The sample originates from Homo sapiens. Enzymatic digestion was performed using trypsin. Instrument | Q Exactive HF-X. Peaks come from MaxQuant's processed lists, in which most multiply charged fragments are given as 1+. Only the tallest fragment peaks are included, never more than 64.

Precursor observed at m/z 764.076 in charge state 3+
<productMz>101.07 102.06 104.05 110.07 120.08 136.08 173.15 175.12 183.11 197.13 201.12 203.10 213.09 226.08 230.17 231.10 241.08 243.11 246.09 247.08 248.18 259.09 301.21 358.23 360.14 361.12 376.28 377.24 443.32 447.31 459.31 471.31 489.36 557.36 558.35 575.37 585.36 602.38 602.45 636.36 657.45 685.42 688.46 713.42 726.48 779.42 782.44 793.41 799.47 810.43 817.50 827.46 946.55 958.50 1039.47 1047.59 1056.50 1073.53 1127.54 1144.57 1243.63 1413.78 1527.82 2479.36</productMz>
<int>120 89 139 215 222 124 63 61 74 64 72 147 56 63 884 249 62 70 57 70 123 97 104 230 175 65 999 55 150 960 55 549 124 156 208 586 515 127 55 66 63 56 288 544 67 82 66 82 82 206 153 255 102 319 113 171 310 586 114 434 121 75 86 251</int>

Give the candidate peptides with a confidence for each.
(+229.16)-AGINQNMDAVTEELQAK(+229.16)
Assignment confidence: high, 99%
Other contenders: none found

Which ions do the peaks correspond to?
y1 (376.28) | y2 (447.31) | intact tag (230.17) | y3 (575.37) | b8 (1073.53) | b3 (471.31) | b5 (713.42) | b4 (585.36) | b9 (1144.57) | b7 (958.50) | b8-NH3 (1056.50) | y4 (688.46) | b6 (827.46) | TE internal (231.10) | b2 (358.23) | y3-NH3 (558.35) | b6-NH3 (810.43) | TEE internal (360.14) | y7 (1047.59) | y3-H2O (557.36) | y5 (817.50) | a3 (443.32) | TE-CO internal (203.10) | imm(M) (104.05) | b10 (1243.63) | imm(Q) (101.07) | b9-NH3 (1127.54) | b1 (301.21) | y6 (946.55) | EE internal (259.09) | imm(E) (102.06) | a6 (799.47) | VT-H2O internal (183.11) | VT internal (201.12) | NQ internal (243.11) | MD internal (247.08) | NMD internal (361.12) | EE-H2O internal (241.08) | NM internal (246.09) | TE-H2O internal (213.09) | a5 (685.42)

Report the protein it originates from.
Microtubule-actin cross-linking factor 1, isoforms 1/2/3/4/5 (MACF1, Q9UPN3), residues 4990 to 5006.

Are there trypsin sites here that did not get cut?
No missed cleavages.